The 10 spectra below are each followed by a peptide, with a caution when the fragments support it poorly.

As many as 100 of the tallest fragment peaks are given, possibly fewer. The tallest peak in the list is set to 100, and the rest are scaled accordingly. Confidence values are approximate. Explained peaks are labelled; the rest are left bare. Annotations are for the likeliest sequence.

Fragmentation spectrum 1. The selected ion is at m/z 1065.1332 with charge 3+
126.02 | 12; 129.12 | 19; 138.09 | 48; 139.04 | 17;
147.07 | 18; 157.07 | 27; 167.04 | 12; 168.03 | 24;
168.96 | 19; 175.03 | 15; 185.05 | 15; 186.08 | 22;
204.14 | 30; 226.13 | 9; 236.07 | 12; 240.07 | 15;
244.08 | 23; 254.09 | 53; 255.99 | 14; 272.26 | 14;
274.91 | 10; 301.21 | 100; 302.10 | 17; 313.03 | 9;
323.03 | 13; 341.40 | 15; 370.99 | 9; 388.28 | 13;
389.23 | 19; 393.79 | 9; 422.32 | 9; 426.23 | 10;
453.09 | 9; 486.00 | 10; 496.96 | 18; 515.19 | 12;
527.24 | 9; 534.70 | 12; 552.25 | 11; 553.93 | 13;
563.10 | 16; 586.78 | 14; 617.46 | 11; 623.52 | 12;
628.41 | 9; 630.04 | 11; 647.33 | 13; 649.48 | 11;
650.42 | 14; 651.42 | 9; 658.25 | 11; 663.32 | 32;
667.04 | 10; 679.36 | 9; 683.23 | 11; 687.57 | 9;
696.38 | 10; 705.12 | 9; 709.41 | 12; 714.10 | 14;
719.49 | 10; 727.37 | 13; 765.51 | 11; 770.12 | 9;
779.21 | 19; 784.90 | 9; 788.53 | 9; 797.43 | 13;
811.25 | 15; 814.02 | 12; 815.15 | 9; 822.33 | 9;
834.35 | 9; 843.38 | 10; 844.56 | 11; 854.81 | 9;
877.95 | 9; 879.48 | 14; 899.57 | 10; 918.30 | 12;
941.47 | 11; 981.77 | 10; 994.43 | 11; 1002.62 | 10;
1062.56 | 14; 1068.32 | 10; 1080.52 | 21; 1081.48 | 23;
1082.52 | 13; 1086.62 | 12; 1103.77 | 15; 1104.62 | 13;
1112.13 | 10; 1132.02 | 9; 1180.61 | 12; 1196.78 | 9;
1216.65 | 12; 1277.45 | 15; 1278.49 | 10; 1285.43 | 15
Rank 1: unassigned
Measured neutral mass: 3192.378 Da

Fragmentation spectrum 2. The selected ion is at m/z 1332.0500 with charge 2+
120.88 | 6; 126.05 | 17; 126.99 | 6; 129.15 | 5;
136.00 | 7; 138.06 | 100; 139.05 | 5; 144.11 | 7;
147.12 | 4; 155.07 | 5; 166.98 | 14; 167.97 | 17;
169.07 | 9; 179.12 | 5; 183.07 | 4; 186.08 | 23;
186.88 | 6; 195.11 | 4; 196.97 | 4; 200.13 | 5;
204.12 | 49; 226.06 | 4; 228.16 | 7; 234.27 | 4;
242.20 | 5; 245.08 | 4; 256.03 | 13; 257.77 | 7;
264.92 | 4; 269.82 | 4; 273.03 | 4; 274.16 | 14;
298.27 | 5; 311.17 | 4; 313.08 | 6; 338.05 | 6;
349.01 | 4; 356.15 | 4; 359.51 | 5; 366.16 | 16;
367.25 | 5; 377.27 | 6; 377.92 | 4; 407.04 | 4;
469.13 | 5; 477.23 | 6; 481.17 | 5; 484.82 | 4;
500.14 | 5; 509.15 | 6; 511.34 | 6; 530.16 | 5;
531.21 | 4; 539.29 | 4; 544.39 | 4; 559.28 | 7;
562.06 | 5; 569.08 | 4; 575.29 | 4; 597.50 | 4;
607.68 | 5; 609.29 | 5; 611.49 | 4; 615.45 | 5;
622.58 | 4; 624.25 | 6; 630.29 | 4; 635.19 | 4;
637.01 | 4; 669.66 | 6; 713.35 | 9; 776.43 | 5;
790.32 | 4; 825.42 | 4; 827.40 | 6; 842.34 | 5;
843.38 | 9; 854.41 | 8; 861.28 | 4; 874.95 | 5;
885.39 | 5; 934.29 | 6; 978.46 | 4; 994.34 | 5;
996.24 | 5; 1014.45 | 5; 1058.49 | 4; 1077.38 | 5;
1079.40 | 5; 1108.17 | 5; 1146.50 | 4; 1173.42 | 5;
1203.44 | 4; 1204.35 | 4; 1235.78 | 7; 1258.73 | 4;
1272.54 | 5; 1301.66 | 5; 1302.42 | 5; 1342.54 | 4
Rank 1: no confident match
Measured neutral mass: 2662.085 Da

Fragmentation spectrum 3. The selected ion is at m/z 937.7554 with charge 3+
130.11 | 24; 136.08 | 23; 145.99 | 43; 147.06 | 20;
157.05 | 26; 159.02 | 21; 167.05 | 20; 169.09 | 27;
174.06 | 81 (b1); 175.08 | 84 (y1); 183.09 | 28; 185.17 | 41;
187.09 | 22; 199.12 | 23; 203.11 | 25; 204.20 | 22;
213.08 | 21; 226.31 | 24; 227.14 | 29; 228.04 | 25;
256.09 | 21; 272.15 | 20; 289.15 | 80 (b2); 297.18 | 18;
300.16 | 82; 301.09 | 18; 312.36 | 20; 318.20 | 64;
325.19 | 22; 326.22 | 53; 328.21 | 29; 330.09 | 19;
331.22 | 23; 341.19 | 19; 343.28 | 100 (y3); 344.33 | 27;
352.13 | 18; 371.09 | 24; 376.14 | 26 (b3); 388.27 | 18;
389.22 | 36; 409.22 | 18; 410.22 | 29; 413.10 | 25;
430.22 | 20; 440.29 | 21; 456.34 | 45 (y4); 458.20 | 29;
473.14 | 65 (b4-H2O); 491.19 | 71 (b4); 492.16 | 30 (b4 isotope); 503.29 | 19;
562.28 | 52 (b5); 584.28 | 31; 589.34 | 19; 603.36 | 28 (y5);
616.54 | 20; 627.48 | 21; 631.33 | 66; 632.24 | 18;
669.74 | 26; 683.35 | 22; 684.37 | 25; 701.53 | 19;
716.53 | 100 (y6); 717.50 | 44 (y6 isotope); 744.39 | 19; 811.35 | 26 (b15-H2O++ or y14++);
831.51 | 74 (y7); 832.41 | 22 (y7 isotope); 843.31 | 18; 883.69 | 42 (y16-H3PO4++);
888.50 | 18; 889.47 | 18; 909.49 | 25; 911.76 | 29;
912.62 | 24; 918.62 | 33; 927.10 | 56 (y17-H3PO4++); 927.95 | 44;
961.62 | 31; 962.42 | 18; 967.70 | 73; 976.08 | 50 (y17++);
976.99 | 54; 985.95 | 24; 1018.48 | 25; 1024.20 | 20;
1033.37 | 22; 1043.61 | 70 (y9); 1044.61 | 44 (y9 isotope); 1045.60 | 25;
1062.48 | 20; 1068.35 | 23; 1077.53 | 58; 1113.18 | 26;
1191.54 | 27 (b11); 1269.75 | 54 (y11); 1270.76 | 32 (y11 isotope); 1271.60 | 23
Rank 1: (ac)-MDSDASLVSSRPSS(ph)PEPDDLFLPAR - fairly high, 90%; alternatively (ac)-MDSDASLVSSRPS(ph)SPEPDDLFLPAR - very low, 5%
Formula: C116H184N31O46PS
Calculated monoisotopic mass: 2810.2470 Da
Precursor mass error: -0.9 ppm
Source protein: Oligodendrocyte transcription factor 2 (Olig2, Q9EQW6)
Position in protein: 1-25
Species: Mus musculus
Measured neutral mass: 2810.244 Da

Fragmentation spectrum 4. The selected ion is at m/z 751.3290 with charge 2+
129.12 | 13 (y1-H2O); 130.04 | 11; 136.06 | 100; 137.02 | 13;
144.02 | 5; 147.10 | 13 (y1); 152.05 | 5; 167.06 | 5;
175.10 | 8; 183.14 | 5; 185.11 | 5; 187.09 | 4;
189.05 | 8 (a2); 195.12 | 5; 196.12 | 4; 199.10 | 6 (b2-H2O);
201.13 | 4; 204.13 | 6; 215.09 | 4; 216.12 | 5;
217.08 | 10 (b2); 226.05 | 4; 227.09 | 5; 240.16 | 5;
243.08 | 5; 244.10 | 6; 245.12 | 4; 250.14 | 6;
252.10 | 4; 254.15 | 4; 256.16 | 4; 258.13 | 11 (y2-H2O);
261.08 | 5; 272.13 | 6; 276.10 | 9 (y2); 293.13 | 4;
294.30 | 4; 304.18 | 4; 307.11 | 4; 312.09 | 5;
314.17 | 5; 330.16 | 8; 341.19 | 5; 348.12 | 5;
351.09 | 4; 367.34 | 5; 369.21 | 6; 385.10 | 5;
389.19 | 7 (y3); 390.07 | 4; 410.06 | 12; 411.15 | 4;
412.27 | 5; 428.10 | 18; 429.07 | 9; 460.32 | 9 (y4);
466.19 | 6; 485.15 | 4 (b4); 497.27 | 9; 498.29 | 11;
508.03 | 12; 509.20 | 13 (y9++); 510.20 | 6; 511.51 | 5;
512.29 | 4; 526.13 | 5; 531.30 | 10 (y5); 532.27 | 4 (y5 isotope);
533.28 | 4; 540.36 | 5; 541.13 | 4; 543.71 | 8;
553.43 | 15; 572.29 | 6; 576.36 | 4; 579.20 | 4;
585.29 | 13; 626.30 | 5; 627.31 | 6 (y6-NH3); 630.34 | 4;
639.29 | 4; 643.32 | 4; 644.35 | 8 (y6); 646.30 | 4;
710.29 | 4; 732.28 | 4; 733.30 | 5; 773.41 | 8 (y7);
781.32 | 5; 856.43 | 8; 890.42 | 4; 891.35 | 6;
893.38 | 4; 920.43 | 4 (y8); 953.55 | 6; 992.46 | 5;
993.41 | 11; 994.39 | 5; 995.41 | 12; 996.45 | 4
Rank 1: DTTS(ph)PM(ox)ELAALEK - high, 98%
Formula: C59H101N14O27PS
Calculated monoisotopic mass: 1500.6419 Da
Precursor mass error: +1.0 ppm
Source protein: Phosphofurin acidic cluster sorting protein 1 (Pacs1, Q8K212)
Position in protein: 425-437
Species: Mus musculus
Measured neutral mass: 1500.643 Da

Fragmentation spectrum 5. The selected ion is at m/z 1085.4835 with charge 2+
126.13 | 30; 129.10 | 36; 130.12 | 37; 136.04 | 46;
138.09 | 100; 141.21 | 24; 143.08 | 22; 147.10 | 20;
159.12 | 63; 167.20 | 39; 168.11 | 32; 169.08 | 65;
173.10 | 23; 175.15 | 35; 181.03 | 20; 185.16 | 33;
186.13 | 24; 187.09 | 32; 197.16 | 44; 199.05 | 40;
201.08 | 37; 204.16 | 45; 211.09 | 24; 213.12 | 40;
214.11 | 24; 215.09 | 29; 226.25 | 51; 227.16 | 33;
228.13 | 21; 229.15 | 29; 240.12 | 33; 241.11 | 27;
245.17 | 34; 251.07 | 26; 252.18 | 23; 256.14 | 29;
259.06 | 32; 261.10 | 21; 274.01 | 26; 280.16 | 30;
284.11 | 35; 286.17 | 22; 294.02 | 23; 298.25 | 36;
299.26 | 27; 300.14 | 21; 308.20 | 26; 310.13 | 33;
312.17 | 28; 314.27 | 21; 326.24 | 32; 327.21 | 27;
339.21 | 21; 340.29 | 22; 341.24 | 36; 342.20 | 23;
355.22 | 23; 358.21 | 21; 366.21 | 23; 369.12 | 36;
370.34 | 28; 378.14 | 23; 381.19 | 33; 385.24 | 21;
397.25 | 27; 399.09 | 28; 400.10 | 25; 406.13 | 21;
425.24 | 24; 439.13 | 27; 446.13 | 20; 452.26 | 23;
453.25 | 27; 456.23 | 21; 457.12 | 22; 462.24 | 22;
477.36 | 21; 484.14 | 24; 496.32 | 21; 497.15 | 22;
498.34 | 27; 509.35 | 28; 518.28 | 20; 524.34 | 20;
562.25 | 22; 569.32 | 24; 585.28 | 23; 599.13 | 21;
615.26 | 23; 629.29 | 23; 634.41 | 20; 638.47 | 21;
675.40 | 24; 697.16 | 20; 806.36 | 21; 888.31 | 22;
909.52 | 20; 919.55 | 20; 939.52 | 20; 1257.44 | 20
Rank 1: unidentified
Measured neutral mass: 2168.952 Da

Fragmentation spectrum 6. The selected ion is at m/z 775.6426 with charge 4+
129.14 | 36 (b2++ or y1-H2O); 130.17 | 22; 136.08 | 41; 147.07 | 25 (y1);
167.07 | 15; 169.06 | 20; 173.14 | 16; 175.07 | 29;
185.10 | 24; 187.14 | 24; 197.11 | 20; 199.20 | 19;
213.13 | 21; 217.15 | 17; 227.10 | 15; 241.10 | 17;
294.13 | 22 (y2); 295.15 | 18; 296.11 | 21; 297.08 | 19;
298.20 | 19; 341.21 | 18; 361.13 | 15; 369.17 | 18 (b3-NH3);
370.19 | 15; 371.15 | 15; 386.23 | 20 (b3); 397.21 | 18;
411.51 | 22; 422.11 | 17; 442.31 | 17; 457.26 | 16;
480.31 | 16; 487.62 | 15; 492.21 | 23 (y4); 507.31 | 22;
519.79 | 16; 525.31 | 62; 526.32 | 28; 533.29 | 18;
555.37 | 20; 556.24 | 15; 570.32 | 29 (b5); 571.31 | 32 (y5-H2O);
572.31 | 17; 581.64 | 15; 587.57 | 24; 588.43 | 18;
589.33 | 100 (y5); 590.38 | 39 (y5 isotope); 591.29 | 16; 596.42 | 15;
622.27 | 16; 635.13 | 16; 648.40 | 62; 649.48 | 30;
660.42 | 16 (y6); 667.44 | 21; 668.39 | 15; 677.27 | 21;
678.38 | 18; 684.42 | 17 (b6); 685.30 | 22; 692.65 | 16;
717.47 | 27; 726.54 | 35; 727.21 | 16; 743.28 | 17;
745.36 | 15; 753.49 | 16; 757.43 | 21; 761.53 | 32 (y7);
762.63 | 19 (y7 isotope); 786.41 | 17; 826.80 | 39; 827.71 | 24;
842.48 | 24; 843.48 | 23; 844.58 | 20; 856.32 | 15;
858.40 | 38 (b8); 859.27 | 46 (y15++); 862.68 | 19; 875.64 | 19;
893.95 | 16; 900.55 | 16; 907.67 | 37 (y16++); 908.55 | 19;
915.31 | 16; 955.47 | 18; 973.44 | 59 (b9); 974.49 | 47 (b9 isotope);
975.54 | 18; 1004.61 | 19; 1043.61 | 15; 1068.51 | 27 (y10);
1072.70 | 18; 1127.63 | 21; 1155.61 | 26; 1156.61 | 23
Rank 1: KQELANSSDVTLPDRPLS(ph)PPLTAPPTM(ox)K - fairly high, 90%; alternatively KQELANSSDVTLPDRPLSPPLT(ph)APPTM(ox)K - very low, 5%
Formula: C131H220N35O47PS
Calculated monoisotopic mass: 3098.5359 Da
Precursor mass error: +1.7 ppm
Source protein: Rap1 GTPase-activating protein 2 (Rap1gap2, Q5SVL6)
Position in protein: 9-36
Species: Mus musculus
Measured neutral mass: 3098.541 Da

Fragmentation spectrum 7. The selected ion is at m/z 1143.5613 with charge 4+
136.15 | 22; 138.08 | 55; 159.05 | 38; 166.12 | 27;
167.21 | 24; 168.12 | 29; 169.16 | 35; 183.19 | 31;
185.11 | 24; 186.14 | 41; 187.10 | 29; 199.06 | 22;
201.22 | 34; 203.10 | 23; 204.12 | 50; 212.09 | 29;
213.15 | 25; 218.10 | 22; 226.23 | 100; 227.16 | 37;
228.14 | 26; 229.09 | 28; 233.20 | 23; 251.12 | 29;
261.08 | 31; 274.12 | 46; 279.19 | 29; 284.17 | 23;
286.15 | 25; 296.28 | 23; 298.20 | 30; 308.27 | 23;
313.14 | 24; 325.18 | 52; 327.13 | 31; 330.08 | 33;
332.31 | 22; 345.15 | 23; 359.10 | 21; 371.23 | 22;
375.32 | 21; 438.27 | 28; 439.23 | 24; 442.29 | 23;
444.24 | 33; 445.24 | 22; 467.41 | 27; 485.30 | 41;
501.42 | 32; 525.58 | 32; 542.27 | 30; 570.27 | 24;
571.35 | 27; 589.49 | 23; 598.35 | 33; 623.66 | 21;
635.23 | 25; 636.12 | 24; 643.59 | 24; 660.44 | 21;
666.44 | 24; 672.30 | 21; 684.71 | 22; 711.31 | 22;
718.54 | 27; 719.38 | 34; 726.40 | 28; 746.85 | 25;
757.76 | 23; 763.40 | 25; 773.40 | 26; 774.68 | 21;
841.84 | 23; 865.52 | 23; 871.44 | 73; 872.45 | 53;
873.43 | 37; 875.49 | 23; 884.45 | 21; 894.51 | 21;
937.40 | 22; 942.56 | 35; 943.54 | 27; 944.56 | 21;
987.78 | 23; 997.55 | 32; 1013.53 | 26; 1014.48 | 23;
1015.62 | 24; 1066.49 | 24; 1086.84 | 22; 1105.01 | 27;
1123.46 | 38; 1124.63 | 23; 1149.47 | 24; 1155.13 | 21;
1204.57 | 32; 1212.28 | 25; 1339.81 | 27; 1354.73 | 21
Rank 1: no confident match
Measured neutral mass: 4570.216 Da

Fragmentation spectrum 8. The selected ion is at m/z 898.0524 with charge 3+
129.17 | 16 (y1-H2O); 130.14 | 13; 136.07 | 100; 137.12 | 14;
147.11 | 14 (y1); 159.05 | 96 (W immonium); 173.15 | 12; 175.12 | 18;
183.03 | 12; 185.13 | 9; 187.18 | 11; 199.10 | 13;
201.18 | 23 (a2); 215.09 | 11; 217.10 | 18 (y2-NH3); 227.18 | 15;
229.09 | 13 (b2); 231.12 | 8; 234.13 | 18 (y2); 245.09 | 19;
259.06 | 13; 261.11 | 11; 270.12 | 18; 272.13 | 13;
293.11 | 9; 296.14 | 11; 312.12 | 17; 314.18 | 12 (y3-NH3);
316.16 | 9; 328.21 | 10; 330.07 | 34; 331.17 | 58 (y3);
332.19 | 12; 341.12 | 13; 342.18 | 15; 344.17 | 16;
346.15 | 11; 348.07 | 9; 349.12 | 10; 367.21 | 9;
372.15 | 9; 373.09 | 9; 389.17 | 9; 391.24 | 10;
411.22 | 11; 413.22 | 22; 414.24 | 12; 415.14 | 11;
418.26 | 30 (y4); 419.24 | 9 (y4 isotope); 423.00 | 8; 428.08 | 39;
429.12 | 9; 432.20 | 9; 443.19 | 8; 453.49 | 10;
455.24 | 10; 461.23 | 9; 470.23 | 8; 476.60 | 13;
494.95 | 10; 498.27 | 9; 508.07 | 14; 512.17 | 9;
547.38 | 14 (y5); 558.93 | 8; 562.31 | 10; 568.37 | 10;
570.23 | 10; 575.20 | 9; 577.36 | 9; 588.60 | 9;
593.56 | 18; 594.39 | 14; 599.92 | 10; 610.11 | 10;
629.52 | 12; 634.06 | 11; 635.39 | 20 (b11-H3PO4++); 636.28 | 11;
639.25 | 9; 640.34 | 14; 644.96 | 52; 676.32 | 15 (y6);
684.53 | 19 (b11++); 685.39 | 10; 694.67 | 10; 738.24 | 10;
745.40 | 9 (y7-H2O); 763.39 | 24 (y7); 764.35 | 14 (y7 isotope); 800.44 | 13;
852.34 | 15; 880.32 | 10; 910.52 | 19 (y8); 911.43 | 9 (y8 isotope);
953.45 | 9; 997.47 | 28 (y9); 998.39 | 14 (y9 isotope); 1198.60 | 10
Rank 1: DLWPM(ox)VS(ph)PEDTQSLSFSEESPSK - low, 55%; alternatively DLWPM(ox)VSPEDTQS(ph)LSFSEESPSK - very low, 35%; alternatively DLWPM(ox)VSPEDT(ph)QSLSFSEESPSK - very low, 10%
Source protein: Microtubule-associated protein 1A (Map1a, Q9QYR6)
Position in protein: 1171-1193
Species: Mus musculus
Measured neutral mass: 2691.135 Da

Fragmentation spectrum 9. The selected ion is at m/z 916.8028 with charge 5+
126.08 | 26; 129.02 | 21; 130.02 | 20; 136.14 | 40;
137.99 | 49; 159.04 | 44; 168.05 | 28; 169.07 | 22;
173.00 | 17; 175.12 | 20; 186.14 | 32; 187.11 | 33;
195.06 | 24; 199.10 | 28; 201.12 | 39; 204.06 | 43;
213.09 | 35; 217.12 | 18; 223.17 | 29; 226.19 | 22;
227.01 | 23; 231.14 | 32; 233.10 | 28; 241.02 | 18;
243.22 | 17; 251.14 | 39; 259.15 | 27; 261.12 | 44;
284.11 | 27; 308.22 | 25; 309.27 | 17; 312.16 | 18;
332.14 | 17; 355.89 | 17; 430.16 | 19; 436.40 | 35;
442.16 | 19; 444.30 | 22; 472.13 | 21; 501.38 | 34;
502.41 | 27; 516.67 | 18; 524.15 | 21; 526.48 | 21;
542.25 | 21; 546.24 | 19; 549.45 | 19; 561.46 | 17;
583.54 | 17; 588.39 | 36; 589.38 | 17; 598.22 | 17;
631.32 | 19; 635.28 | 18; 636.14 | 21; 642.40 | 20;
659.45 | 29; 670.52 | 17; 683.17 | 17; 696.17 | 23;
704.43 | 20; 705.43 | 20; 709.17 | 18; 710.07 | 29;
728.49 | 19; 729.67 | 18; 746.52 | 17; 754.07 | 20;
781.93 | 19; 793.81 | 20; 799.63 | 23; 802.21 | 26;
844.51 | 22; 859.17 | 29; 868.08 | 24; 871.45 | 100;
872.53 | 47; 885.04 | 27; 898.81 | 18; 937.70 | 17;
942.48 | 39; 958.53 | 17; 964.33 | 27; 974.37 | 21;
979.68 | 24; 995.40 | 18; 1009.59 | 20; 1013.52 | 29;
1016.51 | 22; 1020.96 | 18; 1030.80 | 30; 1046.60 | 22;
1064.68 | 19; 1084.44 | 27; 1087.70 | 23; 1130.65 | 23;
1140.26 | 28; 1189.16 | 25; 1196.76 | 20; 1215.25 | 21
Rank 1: unidentified
Measured neutral mass: 4578.978 Da

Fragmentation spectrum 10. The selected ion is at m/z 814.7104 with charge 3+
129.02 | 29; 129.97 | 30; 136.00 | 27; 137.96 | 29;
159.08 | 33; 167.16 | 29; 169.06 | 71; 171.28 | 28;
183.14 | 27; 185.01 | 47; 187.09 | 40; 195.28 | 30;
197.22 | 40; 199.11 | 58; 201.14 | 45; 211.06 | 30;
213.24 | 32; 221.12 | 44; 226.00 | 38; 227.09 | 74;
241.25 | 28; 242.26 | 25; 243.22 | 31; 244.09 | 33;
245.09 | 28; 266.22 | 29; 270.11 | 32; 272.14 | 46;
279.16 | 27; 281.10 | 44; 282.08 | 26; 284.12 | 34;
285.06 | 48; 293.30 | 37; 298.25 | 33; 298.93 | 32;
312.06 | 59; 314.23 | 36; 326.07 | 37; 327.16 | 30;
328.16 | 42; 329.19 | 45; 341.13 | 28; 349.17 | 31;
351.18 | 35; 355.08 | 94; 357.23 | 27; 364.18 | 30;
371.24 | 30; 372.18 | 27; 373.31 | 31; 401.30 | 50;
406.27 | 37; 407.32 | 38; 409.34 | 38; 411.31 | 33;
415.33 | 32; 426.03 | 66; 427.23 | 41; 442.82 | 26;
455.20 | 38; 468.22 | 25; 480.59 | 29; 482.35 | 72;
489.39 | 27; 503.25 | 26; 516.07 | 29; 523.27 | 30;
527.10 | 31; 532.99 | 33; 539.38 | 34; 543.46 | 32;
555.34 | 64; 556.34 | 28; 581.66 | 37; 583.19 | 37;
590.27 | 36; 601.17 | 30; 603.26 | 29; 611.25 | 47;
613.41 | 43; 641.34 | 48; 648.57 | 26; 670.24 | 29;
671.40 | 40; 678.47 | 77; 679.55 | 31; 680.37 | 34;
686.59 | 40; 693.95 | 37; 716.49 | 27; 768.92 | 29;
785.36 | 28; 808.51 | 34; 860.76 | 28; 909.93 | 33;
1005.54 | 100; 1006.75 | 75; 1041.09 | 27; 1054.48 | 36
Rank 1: no reliable match
Measured neutral mass: 2441.109 Da

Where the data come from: The analysed material came from Mus musculus. Spectra were acquired on Orbitrap Fusion Lumos. MS2 resolution: low (0.5 m/z tolerance).